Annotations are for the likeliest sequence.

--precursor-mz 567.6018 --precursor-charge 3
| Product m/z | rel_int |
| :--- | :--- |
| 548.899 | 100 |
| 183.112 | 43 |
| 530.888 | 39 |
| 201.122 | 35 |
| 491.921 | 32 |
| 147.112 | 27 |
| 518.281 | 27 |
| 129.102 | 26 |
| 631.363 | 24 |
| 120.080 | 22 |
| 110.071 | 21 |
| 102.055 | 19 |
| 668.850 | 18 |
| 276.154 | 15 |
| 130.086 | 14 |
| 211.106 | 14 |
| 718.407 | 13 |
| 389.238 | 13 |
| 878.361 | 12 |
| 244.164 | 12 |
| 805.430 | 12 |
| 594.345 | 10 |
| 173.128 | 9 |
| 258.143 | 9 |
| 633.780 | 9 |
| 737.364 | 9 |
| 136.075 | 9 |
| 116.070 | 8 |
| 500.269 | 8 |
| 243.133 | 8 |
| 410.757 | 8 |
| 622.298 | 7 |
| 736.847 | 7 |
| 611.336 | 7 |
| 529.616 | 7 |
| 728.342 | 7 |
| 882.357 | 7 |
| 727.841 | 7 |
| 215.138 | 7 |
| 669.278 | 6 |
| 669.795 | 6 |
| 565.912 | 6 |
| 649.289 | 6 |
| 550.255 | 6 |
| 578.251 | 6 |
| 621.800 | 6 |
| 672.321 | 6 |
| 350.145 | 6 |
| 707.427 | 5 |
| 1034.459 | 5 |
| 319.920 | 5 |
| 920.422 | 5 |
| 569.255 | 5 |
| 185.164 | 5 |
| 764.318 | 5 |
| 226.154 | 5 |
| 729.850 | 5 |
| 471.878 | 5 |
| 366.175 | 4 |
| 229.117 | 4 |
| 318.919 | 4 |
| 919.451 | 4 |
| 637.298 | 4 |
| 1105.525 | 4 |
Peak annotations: {"102.055": "a1", "110.071": "immonium H", "129.102": "y1-H2O", "130.086": "y1-NH3", "147.112": "y1", "201.122": "a2", "211.106": "b2-H2O", "229.117": "b2", "258.143": "y2-H2O", "276.154": "y2", "389.238": "y3", "500.269": "y4-H2O", "518.281": "y4", "578.251": "b5-H2O", "621.800": "y11++", "622.298": "y11++ isotope", "631.363": "y5", "649.289": "b6-H2O", "672.321": "y12++", "727.841": "y13-H2O++", "728.342": "y13-H2O++ isotope", "736.847": "y13++", "764.318": "b7-H2O", "805.430": "y7", "878.361": "b8-H2O", "1105.525": "y10"}
Rank 1: EVETHAN[+0.9840]NSSIELEK [moderate]; or EVETHANN[+0.9840]SSIELEK [very weak]

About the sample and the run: The biological source of the sample is Homo sapiens. Experimental condition: material: colorectal tissue, microdissected cells (FFPE); clinical group: adenoma. The digestion used trypsin. Fragmentation was done with HCD.